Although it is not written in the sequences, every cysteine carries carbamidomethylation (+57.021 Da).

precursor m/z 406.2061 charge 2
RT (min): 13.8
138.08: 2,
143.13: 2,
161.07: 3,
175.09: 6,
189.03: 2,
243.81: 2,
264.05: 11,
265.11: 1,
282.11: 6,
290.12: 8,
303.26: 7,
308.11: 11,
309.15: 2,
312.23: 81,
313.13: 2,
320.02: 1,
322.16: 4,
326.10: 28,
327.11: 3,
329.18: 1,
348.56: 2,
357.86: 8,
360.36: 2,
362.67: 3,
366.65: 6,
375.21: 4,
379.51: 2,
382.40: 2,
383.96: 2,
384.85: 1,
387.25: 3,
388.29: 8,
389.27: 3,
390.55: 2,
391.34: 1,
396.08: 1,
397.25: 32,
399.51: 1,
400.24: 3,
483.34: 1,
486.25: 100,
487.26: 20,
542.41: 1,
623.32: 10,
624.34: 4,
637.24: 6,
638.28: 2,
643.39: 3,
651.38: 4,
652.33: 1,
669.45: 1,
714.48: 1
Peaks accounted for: 175.09 -> y1; 290.12 -> y2; 486.25 -> y4; 623.32 -> y5; 312.23 -> y5 2+; 362.67 -> y6 2+; 326.10 -> b3; 637.24 -> b6; 308.11 -> b3-H2O; 161.07 -> a2; 397.25 -> precursor-H2O 2+; 487.26 -> y4 M+1; 624.34 -> y5 M+1; 638.28 -> b6 M+1
Ranked matches:
- STHPVDR (very strong)
Modifications: none
Formula: C33H54N12O12
Calculated monoisotopic mass: 810.3984 Da
Error: -0.9 ppm
Intensity explained: 74%
Cleavages seen: 5 of 6
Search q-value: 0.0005
Protein's organism: Mycobacterium tuberculosis

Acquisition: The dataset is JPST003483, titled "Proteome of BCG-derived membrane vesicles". Species: Mycobacterium tuberculosis variant bovis BCG. Digestion enzyme: trypsin. MS/MS acquired on LTQ Orbitrap Velos Pro. Fragment tolerance: 0.5 m/z.